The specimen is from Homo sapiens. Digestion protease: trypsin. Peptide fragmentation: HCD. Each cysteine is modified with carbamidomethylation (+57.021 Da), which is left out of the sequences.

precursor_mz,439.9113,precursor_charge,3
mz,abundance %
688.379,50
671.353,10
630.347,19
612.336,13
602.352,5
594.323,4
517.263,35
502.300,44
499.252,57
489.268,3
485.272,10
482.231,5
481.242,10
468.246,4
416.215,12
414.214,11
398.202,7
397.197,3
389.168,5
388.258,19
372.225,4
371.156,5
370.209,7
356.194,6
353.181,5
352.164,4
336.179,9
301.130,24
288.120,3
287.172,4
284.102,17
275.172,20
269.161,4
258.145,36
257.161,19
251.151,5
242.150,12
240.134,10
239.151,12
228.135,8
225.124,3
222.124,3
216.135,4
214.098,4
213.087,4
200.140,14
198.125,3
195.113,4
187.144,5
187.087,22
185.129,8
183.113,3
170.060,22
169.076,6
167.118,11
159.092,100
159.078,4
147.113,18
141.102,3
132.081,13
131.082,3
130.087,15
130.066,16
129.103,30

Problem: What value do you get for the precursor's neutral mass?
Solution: Take the m/z, subtract 1.00728, multiply what remains by 3, and you get 1316.712 Da.

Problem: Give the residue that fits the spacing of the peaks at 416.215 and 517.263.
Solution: Here the gap is 101.048, a match for threonine (T) with its residue mass of 101.048.

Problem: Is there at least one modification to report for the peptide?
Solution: No, nothing to report.

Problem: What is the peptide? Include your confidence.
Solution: {"KSAETLWNIQK": "99%"}

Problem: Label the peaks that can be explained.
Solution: 147.113: y1 +K, 275.172: y2 +Q, 388.258: y3 +I, 502.300: y4 +N, 688.379: y5 +W, 216.135: b2 +KS, 287.172: b3 +A, 416.215: b4 +E, 517.263: b5 +T, 630.347: b6 +L, 129.103: y1-H2O, 130.087: y1-NH3, 257.161: y2-H2O, 258.145: y2-NH3, 485.272: y4-NH3, 671.353: y5-NH3, 336.179: y5-NH3^2+, 198.125: b2-H2O, 269.161: b3-H2O, 398.202: b4-H2O, 499.252: b5-H2O, 612.336: b6-H2O, 489.268: a5, 602.352: a6, 131.082: SA-CO internal, 159.078: SA internal, 200.140: NI-CO internal, 228.135: NI internal, 242.150: IQ internal, 288.120: SAE internal, 301.130: WN internal, 356.194: NIQ internal, 389.168: SAET internal, 414.214: LWN internal, 159.092: imm. W

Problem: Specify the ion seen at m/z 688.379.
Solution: Ion: y5. m/z: 688.379. Corresponds to the last 5 residues (WNIQK), charge 1+.

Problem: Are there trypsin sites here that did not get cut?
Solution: 1 missed, following K1.